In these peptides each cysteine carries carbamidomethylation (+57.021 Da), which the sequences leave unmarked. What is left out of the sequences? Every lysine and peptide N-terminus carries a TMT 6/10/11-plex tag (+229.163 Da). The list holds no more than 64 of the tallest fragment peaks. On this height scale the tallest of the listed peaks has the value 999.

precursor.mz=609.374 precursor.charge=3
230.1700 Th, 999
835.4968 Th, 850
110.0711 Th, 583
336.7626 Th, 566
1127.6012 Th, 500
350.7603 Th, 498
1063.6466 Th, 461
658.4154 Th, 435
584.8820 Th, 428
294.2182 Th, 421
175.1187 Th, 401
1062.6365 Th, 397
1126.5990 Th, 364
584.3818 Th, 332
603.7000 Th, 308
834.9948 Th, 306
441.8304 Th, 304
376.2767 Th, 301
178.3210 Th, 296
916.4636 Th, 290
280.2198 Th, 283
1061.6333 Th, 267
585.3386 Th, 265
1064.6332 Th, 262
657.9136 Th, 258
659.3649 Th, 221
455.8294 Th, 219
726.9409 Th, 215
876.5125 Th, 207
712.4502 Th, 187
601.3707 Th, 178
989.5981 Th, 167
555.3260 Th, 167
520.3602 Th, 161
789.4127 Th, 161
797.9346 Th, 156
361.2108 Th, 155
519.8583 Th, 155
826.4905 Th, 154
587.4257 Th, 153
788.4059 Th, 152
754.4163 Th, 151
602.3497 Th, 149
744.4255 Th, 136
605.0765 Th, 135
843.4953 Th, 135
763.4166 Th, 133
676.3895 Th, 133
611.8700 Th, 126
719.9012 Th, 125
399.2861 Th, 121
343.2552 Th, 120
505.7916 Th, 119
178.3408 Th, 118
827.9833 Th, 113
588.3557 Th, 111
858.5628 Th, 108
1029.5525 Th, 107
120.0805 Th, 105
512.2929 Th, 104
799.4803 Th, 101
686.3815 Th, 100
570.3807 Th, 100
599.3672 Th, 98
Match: KLPIQEFHLSR
Probability: 99%
Modified residues: only the fixed ones | Monoisotopic mass: 1825.0980 Da | Share of listed intensity explained: 44% | Backbone bonds with an ion: 8 of 10 | Protein: Flap endonuclease 1 (FEN1, P39748) | Residues: 201-211 | Protein's organism: Homo sapiens | Residues whose order the peaks leave open: H8-S10
Ions assigned:
- 110.0711: Imm-H
- 120.0805: Imm-F
- 175.1187: y1
- 230.1700: whole tag
- 294.2182: b1 2+
- 350.7603: b2 2+
- 399.2861: b3 2+
- 455.8294: b4 2+
- 512.2929: y4
- 519.8583: b5 2+
- 520.3602: b5 2+ isotope
- 584.3818: b6 2+
- 584.8820: b6 2+ isotope
- 587.4257: b1
- 603.7000: prec-NH3 3+
- 657.9136: b7 2+
- 659.3649: y5
- 788.4059: y6
- 826.4905: b10 2+
- 916.4636: y7
- 1029.5525: y8
- 1126.5990: y9
- 1127.6012: y9 isotope

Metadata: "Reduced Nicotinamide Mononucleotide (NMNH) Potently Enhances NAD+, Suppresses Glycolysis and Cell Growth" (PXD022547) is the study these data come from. In terms of species, the sample is from Homo sapiens. Experimental condition: material: cultured cells. Digest: trypsin. Fragment spectra were generated by HCD and measured on Orbitrap Fusion Lumos.